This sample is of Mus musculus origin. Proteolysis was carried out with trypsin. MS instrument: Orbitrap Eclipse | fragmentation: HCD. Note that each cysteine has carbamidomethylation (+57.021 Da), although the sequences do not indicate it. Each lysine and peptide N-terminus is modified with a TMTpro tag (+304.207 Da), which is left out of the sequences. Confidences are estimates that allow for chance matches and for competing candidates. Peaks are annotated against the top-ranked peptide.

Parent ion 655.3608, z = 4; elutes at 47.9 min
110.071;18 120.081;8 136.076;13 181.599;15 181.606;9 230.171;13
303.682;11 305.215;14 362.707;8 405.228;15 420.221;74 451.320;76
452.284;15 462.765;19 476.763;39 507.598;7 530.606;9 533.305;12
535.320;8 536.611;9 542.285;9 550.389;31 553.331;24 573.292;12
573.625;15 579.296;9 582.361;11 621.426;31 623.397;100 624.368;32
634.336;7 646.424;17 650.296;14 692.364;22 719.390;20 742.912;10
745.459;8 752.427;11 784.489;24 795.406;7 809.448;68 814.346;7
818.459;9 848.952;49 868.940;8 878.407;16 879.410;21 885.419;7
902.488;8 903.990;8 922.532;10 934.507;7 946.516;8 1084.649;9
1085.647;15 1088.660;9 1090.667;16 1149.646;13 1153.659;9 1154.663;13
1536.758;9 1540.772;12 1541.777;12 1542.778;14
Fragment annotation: 451.32 -> y1, 809.45 -> b5, 848.95 -> y12^2, 624.37 -> b3, 550.39 -> y2, 621.43 -> y3, 553.33 -> b2, 784.49 -> y4, 110.07 -> immonium H, 452.28 -> b1, 305.22 -> whole tag, 136.08 -> immonium Y, 752.43 -> b4, 922.53 -> b6, 535.32 -> b2-H2O, 120.08 -> immonium F, 795.41 -> b12-H2O^2
Peptide: FTAQGLPDLNHSQVYAVK with a sodium ion in place of a proton (+21.982 Da) (unlocalised) (high, 90%)
Observed mass: 2617.414 Da